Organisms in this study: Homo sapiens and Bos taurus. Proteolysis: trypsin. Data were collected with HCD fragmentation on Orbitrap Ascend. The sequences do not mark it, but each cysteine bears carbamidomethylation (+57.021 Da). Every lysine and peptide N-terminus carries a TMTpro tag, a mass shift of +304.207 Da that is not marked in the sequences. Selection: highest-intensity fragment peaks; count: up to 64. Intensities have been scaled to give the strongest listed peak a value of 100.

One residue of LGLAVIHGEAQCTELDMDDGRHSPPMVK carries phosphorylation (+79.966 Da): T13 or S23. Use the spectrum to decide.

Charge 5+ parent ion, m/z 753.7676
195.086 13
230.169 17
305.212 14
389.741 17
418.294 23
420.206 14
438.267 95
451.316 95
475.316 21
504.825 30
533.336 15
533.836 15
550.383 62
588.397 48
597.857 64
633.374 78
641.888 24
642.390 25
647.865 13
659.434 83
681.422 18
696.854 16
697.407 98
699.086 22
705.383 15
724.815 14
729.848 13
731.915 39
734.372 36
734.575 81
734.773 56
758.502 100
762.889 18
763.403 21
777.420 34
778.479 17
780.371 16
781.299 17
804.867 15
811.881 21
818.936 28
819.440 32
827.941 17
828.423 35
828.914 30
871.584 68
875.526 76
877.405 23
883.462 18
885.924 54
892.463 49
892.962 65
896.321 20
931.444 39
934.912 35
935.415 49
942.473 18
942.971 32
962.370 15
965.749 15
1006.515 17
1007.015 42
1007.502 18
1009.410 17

The location is S23: LGLAVIHGEAQCTELDMDDGRHS[+79.9663]PPMVK. The evidence from y(12)^2 at 877.405, b(14)^2 at 892.463 and y(13)^2 at 934.912 fits S23 and not T13.

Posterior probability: 99%
Fragment annotation: 195.086 = internal-HG; 305.212 = cleaved tag; 389.741 = y(4)^2; 418.294 = b(1); 438.267 = y(5)^2; 451.316 = y(1); 475.316 = b(2); 504.825 = b(7)^2; 533.336 = b(8)^2; 533.836 = b(8)^2+i; 550.383 = y(2); 588.397 = b(3); 597.857 = b(9)^2; 633.374 = b(10)^2; 647.865 = y(9)-H3PO4^2; 659.434 = b(4); 681.422 = y(3); 696.854 = y(9)^2; 697.407 = b(11)^2; 705.383 = y(10)-H3PO4^2; 758.502 = b(5); 762.889 = y(11)-H3PO4^2; 777.420 = b(12)^2; 778.479 = y(4); 811.881 = y(11)^2; 818.936 = b(13)-H2O^2; 819.440 = b(13)-H2O^2+i; 827.941 = b(13)^2; 871.584 = b(6); 875.526 = y(5); 877.405 = y(12)^2; 883.462 = b(14)-H2O^2; 885.924 = y(13)-H3PO4^2; 892.463 = b(14)^2; 892.962 = b(14)^2+i; 934.912 = y(13)^2; 935.415 = y(13)^2+i; 942.473 = y(14)-H3PO4^2; 942.971 = y(14)-H3PO4^2+i; 1006.515 = b(16)^2